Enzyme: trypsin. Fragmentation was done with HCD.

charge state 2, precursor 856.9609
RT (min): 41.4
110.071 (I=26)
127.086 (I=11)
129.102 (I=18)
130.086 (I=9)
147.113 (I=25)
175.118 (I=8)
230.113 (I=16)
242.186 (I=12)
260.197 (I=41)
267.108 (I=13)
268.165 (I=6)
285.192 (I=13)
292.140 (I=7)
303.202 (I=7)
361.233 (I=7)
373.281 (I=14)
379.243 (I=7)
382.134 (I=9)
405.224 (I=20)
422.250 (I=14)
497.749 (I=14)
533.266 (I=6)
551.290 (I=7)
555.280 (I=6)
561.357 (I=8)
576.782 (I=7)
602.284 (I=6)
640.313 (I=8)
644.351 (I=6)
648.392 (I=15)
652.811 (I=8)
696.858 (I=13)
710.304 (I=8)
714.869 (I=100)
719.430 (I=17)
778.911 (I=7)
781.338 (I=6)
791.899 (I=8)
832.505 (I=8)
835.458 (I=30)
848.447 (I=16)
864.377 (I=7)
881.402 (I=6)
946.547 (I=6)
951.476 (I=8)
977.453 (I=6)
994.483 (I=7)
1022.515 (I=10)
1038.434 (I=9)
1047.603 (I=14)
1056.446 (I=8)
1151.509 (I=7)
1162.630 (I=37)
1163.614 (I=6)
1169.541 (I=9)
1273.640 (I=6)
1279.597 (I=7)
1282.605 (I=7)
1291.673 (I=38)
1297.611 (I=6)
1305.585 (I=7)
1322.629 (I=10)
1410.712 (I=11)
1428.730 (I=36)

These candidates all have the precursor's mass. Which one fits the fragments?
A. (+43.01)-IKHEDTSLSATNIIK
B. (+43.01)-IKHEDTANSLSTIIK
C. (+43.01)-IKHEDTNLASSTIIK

Pick C, (+43.01)-IKHEDTNLASSTIIK. Matched b and y ions: 13 for A, 15 for B and 22 for C.

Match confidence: 0.99
Ions assigned: y13²⁺ at 714.869 | y2 at 260.197 | y12 at 1291.673 | y11 at 1162.630 | y13 at 1428.730 | immonium H at 110.071 | y1 at 147.113 | b3-NH3 at 405.224 | a1 at 129.102 | y7 at 719.430 | prec-NH3²⁺ at 848.447 | y6 at 648.392 | b8²⁺ at 497.749 | y10 at 1047.603 | y3 at 373.281 | b3 at 422.250 | internal HE at 267.108 | b2 at 285.192 | y2-H2O at 242.186 | y13-H2O at 1410.712 | b12-H2O at 1322.629 | y1-NH3 at 130.086 | internal HED at 382.134 | y5 at 561.357 | y8 at 832.505 | y14²⁺ at 778.911 | b4 at 551.290 | b7-NH3 at 864.377 | b8 at 994.483 | b10²⁺ at 576.782 | b2-NH3 at 268.165 | b8-NH3 at 977.453 | b7 at 881.402 | y9 at 946.547 | b9²⁺ at 533.266